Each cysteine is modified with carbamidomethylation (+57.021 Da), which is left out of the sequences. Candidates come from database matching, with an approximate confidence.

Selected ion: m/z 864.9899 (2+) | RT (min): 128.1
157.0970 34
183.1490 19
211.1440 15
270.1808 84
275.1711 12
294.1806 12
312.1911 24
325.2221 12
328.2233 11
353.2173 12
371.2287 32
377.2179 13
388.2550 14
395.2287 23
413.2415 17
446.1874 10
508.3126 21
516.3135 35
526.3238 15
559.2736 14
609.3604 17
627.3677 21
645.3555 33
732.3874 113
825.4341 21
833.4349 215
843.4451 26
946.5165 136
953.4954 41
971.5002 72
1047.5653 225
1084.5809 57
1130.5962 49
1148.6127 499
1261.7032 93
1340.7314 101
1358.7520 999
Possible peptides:
1. (carb)-LLTPITTLTSEQIQK	0.90
Modifications: carbamylation on the N-terminus
Formula: C76H133N19O26
Calculated monoisotopic mass: 1727.9669 Da
Matched intensity: 90%
Bond coverage: 13 of 14
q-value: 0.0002
Protein match: Collagen alpha-3(VI) chain (COL6A3, P12111)
Taxon: Homo sapiens
Order not fixed by the main ion series: Q14-K15
Peak labels: 157.0970 [b1], 183.1490 [int(PI-CO)], 211.1440 [int(PI)], 270.1808 [b2], 275.1711 [y2], 294.1806 [int(LTP-H2O)], 312.1911 [int(LTP)], 353.2173 [b3-H2O], 371.2287 [b3], 388.2550 [y3], 413.2415 [int(TPIT)], 446.1874 [int(TSEQ)], 516.3135 [y4], 526.3238 [int(PITTL)], 627.3677 [int(PITTLT)], 645.3555 [y5], 732.3874 [y6], 833.4349 [y7], 946.5165 [y8], 1047.5653 [y9], 1130.5962 [y10-H2O], 1148.6127 [y10], 1261.7032 [y11], 1340.7314 [y12-H2O], 1358.7520 [y12]

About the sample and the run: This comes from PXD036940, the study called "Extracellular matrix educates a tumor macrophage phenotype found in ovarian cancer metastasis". organism=Homo sapiens. Decellularized tissue sections; ECM enriched, solubilized in 8 M urea, reduced, alkylated, Lys-C and trypsin digested; label-free nanoUPLC-MS/MS (Orbitrap), Mascot search. Experimental condition: clinical group: ovarian cancer metastasis; extract: ECM enrichment, urea solubilization, trypsin digest. Protease: trypsin. Recorded on Q Exactive.